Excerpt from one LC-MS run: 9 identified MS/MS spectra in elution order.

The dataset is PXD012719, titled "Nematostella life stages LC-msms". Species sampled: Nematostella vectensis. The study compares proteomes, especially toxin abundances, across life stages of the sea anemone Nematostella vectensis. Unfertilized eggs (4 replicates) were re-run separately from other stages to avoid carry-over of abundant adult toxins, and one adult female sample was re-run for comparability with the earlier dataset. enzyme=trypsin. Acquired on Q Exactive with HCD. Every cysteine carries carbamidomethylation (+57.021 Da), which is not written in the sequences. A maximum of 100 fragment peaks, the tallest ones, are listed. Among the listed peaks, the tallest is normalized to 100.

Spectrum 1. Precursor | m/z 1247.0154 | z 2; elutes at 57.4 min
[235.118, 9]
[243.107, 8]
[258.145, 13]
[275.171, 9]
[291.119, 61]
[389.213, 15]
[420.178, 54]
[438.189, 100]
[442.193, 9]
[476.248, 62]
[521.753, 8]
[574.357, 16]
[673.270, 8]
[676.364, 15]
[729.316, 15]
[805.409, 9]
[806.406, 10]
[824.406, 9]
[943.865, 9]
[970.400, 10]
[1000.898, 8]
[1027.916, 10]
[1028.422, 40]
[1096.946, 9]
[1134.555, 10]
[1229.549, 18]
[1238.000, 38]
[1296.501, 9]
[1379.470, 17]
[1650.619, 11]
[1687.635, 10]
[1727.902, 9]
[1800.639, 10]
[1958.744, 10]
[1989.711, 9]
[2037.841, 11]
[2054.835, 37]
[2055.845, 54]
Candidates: {"NWHPGHLCCSYCDESLSNQK isolated at M+1": "90%"}
Residues whose order the peaks leave open: N1-H3, P4-H6, C8-D13, S15-L16, Q19-K20
Labelled peaks: y2+ = 275.171; y3+ = 389.213; y4+ = 476.248; y6+ = 676.364; y7+ = 805.409; y13+ = 1650.619; y17+ = 2054.835; y17++ = 1027.916; b3+ = 438.189; b6+ = 729.316; b13+ = 1687.635; y2-NH3+ = 258.145; y16-H2O++ = 970.400; b3-H2O+ = 420.178; b7-H2O+ = 824.406; precursor-NH3++ = 1238.000; internal HP = 235.118; internal NQ = 243.107; y7+ iso1 = 806.406; y17++ iso1 = 1028.422; y17+ iso1 = 2055.845

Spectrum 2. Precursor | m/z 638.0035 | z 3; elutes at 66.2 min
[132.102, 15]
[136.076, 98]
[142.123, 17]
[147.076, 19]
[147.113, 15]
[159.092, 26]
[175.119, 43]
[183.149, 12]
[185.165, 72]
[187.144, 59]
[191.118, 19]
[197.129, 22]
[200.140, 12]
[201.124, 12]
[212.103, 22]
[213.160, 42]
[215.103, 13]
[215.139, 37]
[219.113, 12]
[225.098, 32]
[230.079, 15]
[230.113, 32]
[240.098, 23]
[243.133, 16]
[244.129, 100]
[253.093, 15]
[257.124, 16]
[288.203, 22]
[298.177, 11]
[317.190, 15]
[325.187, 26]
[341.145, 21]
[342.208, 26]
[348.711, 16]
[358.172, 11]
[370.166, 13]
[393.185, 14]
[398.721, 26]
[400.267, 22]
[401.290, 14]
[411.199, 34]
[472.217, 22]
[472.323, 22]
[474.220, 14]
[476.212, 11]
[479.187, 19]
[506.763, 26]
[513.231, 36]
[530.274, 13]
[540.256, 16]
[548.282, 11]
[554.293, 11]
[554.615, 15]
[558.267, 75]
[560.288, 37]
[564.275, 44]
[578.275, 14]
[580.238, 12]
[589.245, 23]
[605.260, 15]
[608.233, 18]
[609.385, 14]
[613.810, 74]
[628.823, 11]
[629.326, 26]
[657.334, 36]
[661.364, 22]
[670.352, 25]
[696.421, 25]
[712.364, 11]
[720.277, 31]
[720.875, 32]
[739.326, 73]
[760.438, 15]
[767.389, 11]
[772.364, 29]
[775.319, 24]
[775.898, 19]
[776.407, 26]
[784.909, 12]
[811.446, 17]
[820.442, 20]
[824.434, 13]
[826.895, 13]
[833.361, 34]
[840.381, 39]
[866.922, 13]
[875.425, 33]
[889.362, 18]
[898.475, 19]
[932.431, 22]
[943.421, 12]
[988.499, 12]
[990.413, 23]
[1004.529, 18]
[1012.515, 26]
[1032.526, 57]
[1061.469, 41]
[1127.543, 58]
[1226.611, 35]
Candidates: {"LTQQTIVDNSDSHALIR isolated at M+1": "98%"}
Residues whose order the peaks leave open: L1-T2
Labelled peaks: y1+ = 175.119; y2+ = 288.203; y3+ = 401.290; y4+ = 472.323; y5+ = 609.385; y6+ = 696.421; y6++ = 348.711; y7+ = 811.446; y8+ = 898.475; y9+ = 1012.515; y9++ = 506.763; y10+ = 1127.543; y10++ = 564.275; y11+ = 1226.611; y11++ = 613.810; y12++ = 670.352; y13++ = 720.875; y14++ = 784.909; b2+ = 215.139; y13-NH3++ = 712.364; y14-H2O++ = 775.898; b2-H2O+ = 197.129; b3-H2O+ = 325.187; b5-H2O+ = 554.293; a2+ = 187.144; internal TQQ = 358.172; y14-H2O++ iso1 = 776.407

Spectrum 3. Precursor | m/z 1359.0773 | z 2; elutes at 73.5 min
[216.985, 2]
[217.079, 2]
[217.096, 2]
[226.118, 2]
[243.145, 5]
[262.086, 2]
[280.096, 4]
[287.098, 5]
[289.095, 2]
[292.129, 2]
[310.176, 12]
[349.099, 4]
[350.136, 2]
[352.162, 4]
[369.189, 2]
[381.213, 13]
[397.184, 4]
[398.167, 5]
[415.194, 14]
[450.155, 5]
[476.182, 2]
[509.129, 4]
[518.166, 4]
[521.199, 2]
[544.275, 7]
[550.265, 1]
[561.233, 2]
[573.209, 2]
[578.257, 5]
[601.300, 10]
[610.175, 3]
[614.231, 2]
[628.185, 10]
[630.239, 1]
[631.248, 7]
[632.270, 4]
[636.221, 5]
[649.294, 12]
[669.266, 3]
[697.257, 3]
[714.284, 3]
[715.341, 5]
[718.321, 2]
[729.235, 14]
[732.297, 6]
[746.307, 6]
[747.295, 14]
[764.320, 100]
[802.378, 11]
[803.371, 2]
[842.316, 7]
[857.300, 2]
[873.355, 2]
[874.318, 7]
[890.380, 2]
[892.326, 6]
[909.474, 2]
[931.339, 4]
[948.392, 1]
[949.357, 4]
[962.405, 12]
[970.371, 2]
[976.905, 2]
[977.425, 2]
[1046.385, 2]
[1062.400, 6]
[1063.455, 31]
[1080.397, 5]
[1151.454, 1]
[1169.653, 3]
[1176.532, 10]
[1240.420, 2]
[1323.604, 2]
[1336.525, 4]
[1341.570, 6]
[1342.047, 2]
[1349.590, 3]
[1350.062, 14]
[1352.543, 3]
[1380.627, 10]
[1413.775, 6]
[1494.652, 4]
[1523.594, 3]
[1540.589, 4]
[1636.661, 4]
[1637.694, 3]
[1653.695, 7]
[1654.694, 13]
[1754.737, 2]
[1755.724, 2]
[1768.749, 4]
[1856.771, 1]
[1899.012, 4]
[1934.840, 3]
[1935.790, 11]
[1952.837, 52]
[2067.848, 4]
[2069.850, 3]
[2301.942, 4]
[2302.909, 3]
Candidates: {"KNGDYADPSNCNGFITCSNGYAYK isolated at M+1": "99%"}
Residues whose order the peaks leave open: K1-N2, G3-D4, P8-S9, Y23-K24
Labelled peaks: y2+ = 310.176; y3+ = 381.213; y4+ = 544.275; y5+ = 601.300; y6+ = 715.341; y7+ = 802.378; y8+ = 962.405; y9+ = 1063.455; y10+ = 1176.532; y11+ = 1323.604; y12+ = 1380.627; y13+ = 1494.652; y14+ = 1654.694; y15+ = 1768.749; y17+ = 1952.837; y17++ = 976.905; y18+ = 2067.848; y20+ = 2301.942; b2+ = 243.145; b4+ = 415.194; b5+ = 578.257; b6+ = 649.294; b7+ = 764.320; b9+ = 948.392; b12+ = 1336.525; b14+ = 1540.589; b15+ = 1653.695; b16+ = 1754.737; y14-NH3+ = 1637.694; y17-H2O+ = 1934.840; y17-NH3+ = 1935.790; b2-NH3+ = 226.118; b4-H2O+ = 397.184; b4-NH3+ = 398.167; b5-NH3+ = 561.233; b6-NH3+ = 632.270; b7-H2O+ = 746.307; b7-NH3+ = 747.295; b14-NH3+ = 1523.594; b15-NH3+ = 1636.661; a5+ = 550.265; precursor-NH3++ = 1350.062; internal TC = 262.086; internal NGD = 287.098; internal GYA = 292.129; internal DYA = 350.136; internal PSNCN = 573.209

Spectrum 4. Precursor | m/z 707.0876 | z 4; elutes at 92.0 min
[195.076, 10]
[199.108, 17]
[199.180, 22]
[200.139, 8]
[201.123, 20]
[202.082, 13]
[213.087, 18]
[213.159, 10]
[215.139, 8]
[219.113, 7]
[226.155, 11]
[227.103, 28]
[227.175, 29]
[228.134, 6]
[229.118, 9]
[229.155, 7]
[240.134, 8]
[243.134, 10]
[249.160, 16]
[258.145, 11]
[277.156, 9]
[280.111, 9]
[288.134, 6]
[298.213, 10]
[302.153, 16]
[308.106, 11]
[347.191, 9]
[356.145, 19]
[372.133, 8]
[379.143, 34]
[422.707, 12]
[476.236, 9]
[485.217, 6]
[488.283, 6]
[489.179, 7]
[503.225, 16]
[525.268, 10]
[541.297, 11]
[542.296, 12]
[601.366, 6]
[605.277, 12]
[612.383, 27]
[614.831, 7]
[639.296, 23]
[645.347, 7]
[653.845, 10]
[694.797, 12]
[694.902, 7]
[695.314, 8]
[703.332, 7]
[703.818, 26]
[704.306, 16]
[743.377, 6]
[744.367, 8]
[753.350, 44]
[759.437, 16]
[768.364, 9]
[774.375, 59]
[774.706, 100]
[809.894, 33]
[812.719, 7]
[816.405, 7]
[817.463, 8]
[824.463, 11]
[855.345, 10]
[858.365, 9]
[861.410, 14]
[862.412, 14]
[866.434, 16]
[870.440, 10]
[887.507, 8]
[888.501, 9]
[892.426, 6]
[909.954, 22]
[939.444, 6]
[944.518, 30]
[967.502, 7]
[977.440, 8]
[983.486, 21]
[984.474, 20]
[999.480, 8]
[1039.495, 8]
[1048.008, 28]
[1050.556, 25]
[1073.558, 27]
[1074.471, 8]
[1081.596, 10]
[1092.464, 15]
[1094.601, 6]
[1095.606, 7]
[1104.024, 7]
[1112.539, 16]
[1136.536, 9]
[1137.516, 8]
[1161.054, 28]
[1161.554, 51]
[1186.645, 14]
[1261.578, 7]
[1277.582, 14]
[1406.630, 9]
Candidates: {"MGISNPEEFSLLVEGKDDEKEEAEK isolated at M+2": "99%"}
Residues whose order the peaks leave open: M1-I3, S4-N5, P6-E7, G15-K16, E19-K20, A23-K25
Labelled peaks: y3+ = 347.191; y4+ = 476.236; y5+ = 605.277; y7+ = 862.412; y8+ = 977.440; y11+ = 1277.582; y11++ = 639.296; y12+ = 1406.630; y12++ = 703.818; y13++ = 753.350; y14++ = 809.894; y16++ = 909.954; y17++ = 983.486; y18++ = 1048.008; y20++ = 1161.054; y20+++ = 774.375; b3+ = 302.153; b5+ = 503.225; b8+ = 858.365; b10+ = 1092.464; b16++ = 866.434; y2-H2O+ = 258.145; y7-H2O++ = 422.707; y18-NH3++ = 1039.495; y19-NH3++ = 1104.024; b5-H2O+ = 485.217; internal PEE = 356.145; internal PEEFSL = 703.332; y20+++ iso1 = 774.706; y20++ iso1 = 1161.554

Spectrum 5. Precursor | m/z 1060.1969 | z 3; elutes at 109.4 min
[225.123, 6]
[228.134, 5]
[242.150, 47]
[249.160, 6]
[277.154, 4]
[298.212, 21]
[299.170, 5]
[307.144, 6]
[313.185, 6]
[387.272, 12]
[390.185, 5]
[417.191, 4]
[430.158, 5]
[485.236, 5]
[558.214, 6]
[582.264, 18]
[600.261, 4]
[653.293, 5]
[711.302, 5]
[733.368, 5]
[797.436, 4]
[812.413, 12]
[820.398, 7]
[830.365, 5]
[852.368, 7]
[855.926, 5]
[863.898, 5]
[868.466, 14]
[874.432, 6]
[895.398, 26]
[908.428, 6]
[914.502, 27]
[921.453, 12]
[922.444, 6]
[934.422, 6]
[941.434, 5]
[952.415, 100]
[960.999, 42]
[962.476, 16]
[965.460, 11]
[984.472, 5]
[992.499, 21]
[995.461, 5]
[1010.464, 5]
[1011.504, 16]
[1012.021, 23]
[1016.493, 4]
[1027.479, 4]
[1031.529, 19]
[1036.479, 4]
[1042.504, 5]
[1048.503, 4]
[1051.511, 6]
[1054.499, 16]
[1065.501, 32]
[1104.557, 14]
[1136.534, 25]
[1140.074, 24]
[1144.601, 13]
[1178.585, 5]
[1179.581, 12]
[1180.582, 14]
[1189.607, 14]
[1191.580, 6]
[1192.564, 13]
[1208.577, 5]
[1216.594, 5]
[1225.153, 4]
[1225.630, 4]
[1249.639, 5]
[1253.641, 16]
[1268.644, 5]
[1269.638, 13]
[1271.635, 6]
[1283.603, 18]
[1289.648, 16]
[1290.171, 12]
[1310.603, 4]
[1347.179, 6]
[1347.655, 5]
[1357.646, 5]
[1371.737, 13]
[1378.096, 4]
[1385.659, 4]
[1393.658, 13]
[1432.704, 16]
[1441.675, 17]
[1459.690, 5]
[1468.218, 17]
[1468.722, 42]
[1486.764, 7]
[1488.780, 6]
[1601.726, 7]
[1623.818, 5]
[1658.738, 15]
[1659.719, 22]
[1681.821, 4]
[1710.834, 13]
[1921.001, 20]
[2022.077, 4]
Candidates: {"LQAGDDAGAVAWTPISHDLNLYASHADIVR isolated at M+2": "99%"}
Residues whose order the peaks leave open: L1-Q2, G4-D5, P14-I15, L19-N20, S24-D27, I28-R30
Labelled peaks: y3+ = 387.272; y7+ = 797.436; y8+ = 868.466; y9+ = 1031.529; y10+ = 1144.601; y12+ = 1371.737; y13+ = 1486.764; y14+ = 1623.818; y14++ = 812.413; y15+ = 1710.834; y15++ = 855.926; y17+ = 1921.001; y17++ = 960.999; y18+ = 2022.077; y18++ = 1011.504; y19++ = 1104.557; y20++ = 1140.074; y21++ = 1189.607; y22++ = 1225.153; y23++ = 1253.641; y27++ = 1432.704; y28++ = 1468.218; b2+ = 242.150; b3+ = 313.185; b5+ = 485.236; b6+ = 600.261; y28-NH3++ = 1459.690; b2-NH3+ = 225.123; b7-H2O+ = 653.293; b8-NH3+ = 711.302; internal GAV = 228.134; internal AGAV = 299.170; y28++ iso1 = 1468.722

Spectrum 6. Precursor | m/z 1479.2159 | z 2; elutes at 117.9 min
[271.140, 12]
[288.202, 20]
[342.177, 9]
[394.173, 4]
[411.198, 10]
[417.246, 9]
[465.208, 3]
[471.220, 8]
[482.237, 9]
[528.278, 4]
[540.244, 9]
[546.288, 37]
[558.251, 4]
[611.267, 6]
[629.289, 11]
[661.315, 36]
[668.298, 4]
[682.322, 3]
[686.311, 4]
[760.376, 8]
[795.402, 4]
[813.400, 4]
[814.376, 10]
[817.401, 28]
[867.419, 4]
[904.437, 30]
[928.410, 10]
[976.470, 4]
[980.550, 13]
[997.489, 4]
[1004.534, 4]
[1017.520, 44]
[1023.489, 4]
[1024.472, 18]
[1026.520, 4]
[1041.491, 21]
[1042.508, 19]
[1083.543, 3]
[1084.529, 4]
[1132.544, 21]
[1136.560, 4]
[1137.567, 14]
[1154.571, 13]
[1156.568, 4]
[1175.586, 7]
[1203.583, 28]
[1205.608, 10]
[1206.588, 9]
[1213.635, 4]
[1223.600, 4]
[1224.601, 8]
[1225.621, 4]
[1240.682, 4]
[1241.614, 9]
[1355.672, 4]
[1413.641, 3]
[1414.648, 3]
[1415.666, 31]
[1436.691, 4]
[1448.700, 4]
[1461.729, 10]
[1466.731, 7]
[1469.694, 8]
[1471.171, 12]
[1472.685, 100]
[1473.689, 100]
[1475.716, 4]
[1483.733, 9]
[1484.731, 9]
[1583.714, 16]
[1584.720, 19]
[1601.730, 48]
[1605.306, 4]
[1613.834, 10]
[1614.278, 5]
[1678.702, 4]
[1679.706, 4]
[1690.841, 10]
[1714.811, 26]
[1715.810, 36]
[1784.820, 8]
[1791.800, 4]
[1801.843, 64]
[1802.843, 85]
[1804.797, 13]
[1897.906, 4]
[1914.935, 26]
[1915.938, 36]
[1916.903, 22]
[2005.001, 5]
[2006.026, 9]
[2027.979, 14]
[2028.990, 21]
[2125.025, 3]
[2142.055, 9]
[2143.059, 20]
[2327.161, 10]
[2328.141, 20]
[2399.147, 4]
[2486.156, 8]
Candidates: {"GAAAAESAGQNLLSLEGPDADLSGVDEELR isolated at M+2": "99%"}
Residues whose order the peaks leave open: G1-A4, P18-D19, L29-R30
Labelled peaks: y2+ = 288.202; y3+ = 417.246; y4+ = 546.288; y5+ = 661.315; y6+ = 760.376; y7+ = 817.401; y8+ = 904.437; y9+ = 1017.520; y10+ = 1132.544; y11+ = 1203.583; y13+ = 1415.666; y14+ = 1472.685; y15+ = 1601.730; y16+ = 1714.811; y17+ = 1801.843; y18+ = 1914.935; y20+ = 2142.055; b4+ = 271.140; b5+ = 342.177; b6+ = 471.220; b7+ = 558.251; b8+ = 629.289; b9+ = 686.311; b10+ = 814.376; b11+ = 928.410; b12+ = 1041.491; b13+ = 1154.571; b14+ = 1241.614; b16+ = 1483.733; y4-H2O+ = 528.278; y15-H2O+ = 1583.714; y17-NH3+ = 1784.820; y18-NH3+ = 1897.906; y20-NH3+ = 2125.025; b7-H2O+ = 540.244; b9-H2O+ = 668.298; b12-H2O+ = 1023.489; b12-NH3+ = 1024.472; b13-H2O+ = 1136.560; b14-H2O+ = 1223.600; precursor-NH3++ = 1469.694; b13-H2O+ iso1 = 1137.567; b14-H2O+ iso1 = 1224.601; y14+ iso1 = 1473.689; b16+ iso1 = 1484.731; y15-H2O+ iso1 = 1584.720; y16+ iso1 = 1715.810; y17+ iso1 = 1802.843; y18+ iso1 = 1915.938; y20+ iso1 = 2143.059

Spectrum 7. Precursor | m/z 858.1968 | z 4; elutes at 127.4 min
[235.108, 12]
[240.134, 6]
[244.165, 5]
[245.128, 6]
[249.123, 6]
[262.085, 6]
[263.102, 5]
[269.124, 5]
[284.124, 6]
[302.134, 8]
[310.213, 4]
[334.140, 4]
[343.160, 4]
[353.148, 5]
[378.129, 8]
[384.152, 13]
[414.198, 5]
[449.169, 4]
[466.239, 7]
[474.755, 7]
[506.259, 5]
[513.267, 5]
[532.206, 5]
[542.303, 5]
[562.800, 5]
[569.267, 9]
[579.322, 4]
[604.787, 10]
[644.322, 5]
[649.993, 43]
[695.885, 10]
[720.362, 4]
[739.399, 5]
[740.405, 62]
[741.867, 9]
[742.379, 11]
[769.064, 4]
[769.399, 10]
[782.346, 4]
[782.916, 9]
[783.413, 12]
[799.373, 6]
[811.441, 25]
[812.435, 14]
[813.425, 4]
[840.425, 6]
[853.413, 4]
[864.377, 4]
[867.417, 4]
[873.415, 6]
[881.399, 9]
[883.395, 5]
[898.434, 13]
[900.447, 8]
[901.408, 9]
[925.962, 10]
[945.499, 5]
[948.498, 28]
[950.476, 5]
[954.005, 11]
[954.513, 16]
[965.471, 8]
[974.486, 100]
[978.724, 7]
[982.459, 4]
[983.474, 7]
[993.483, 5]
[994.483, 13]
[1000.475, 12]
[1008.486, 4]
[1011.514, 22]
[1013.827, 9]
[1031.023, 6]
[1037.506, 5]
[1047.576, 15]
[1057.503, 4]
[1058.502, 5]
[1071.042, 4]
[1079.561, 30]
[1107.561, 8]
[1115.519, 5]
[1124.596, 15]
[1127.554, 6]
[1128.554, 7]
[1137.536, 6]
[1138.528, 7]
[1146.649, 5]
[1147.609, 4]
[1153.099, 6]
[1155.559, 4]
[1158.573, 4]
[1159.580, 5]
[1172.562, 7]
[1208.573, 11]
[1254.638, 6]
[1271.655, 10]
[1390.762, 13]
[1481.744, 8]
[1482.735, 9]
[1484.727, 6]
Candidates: {"LDNAVGNDVLLFPLPGNDSSPFVVHAPTGPVNR isolated at M+1": "99%"}
Residues whose order the peaks leave open: L1-N3, G6-D8, G16-N17, P21-F22, P27-T28, G29-R33
Labelled peaks: y5+ = 542.303; y7+ = 740.405; y8+ = 811.441; y9+ = 948.498; y9++ = 474.755; y10+ = 1047.576; y11+ = 1146.649; y13+ = 1390.762; y13++ = 695.885; y14++ = 739.399; y15++ = 782.916; y16++ = 840.425; y18++ = 925.962; y19++ = 974.486; y19+++ = 649.993; y20++ = 1031.023; y21++ = 1079.561; y22++ = 1153.099; y22+++ = 769.064; b3+ = 343.160; b4+ = 414.198; b5+ = 513.267; b8+ = 799.373; b9+ = 898.434; b10+ = 1011.514; b11+ = 1124.596; b12+ = 1271.655; y9-NH3++ = 466.239; y19-H2O++ = 965.471; y21-NH3++ = 1071.042; b8-NH3+ = 782.346; b9-NH3+ = 881.399; b10-NH3+ = 994.483; b11-NH3+ = 1107.561; b12-NH3+ = 1254.638; internal FP = 245.128; internal PGN = 269.124; internal PGND = 384.152; y22+++ iso1 = 769.399; y15++ iso1 = 783.413

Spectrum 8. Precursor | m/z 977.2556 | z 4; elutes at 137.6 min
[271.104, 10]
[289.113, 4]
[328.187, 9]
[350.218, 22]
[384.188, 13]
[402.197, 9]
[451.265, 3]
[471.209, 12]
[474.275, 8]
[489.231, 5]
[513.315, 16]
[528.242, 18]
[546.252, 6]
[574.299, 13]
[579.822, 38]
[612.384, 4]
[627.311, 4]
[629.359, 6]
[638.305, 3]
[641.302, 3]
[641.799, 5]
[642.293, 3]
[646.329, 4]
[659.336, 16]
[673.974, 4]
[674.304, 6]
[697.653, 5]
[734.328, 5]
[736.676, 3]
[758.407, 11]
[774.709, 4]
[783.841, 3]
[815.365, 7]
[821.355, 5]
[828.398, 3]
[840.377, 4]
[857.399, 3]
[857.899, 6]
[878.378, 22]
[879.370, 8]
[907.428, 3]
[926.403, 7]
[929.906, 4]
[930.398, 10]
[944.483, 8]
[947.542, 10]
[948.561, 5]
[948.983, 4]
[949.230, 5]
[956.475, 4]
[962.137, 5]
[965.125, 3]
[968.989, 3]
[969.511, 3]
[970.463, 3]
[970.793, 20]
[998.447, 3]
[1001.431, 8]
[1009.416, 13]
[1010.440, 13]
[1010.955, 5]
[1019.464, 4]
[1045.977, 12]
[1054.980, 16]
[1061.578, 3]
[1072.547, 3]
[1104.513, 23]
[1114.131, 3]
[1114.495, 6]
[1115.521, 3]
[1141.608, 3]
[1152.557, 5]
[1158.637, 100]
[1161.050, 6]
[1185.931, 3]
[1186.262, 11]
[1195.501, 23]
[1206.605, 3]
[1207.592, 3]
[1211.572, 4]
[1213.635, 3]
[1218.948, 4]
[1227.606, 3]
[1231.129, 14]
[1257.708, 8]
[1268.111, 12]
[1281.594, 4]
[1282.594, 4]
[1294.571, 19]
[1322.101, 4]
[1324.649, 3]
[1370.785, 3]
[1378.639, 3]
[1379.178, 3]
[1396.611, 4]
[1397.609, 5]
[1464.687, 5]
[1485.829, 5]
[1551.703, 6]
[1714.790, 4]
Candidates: {"IHVTFDDGDNISHDLGDVSAVIVDLVPNPTHVPIGAR isolated at M+1": "99%"}
Residues whose order the peaks leave open: I1-H2, F5-D7, G8-N10, I11-D14, G16-D17, V18-S19, P29-H31, P33-R37
Labelled peaks: y5+ = 513.315; y6+ = 612.384; y9+ = 947.542; y9++ = 474.275; y10+ = 1061.578; y11+ = 1158.637; y11++ = 579.822; y12+ = 1257.708; y12++ = 629.359; y13+ = 1370.785; y14+ = 1485.829; y34+++ = 1185.931; y35+++ = 1218.948; b3+ = 350.218; b4+ = 451.265; b7+ = 828.398; b10+ = 1114.495; b14++ = 783.841; b15++ = 840.377; b17++ = 926.403; b19++ = 1019.464; b20++ = 1054.980; b21++ = 1104.513; b21+++ = 736.676; b22++ = 1161.050; b24++ = 1268.111; b25++ = 1324.649; y11-NH3+ = 1141.608; b19-H2O++ = 1010.440; b19-NH3++ = 1010.955; b20-H2O++ = 1045.977; b22-NH3++ = 1152.557; internal IVD = 328.187; internal PNPTHV = 646.329; y34+++ iso1 = 1186.262

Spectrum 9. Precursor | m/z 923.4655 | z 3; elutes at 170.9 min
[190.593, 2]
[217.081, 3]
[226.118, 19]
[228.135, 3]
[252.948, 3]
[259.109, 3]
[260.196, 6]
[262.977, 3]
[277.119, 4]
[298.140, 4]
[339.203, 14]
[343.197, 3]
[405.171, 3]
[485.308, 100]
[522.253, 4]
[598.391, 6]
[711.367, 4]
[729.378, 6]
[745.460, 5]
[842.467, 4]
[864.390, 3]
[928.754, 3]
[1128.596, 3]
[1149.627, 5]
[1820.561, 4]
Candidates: {"TLQATDVISALEDMEFEQFIPQLK isolated at M+2": "85%"}
Residues whose order the peaks leave open: T1-Q3, A4-V7, S9-E15, F16-Q18, P21-Q22, L23-K24
Labelled peaks: y2+ = 260.196; y4+ = 485.308; y5+ = 598.391; y6+ = 745.460; y9+ = 1149.627; b3+ = 343.197; b7+ = 729.378; b8+ = 842.467; b7-H2O+ = 711.367; internal TD = 217.081; internal PQ = 226.118; internal EF-H2O = 259.109; internal EF = 277.119; internal IPQ = 339.203